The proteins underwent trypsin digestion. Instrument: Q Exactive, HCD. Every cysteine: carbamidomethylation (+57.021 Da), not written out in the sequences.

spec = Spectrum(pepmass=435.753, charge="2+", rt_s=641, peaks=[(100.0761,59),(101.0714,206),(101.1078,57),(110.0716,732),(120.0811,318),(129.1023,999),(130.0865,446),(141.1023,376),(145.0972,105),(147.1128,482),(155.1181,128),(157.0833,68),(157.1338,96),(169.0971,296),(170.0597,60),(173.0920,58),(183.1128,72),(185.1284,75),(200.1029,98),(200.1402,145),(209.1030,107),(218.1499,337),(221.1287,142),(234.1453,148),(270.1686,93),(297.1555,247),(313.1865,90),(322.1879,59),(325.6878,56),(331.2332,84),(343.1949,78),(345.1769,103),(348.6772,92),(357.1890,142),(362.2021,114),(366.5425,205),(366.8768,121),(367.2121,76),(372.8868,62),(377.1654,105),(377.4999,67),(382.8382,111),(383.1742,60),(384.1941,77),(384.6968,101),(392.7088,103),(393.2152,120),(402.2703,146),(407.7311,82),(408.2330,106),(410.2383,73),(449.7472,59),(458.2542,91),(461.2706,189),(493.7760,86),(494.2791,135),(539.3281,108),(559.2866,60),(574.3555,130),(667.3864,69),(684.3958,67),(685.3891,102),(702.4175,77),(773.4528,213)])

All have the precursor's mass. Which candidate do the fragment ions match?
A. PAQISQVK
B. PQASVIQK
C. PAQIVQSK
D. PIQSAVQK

C
The matched b and y ions number 8 for A, 5 for B, 10 for C and 2 for D.

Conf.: very high
Peak assignments: Imm-Q 101.07; Imm-K 101.11; y1-H2O+ 129.10; y1-NH3+ 130.09; a2+ 141.10; y1+ 147.11; b2+ 169.10; y2+ 234.15; b3+ 297.16; int(AQI) 313.19; y6-NH3++ 343.19; y3-NH3+ 345.18; y3+ 362.20; b4-NH3+ 393.22; b4+ 410.24; y4+ 461.27; y5+ 574.36; y6-H2O+ 684.40; y6-NH3+ 685.39; y6+ 702.42; y7+ 773.45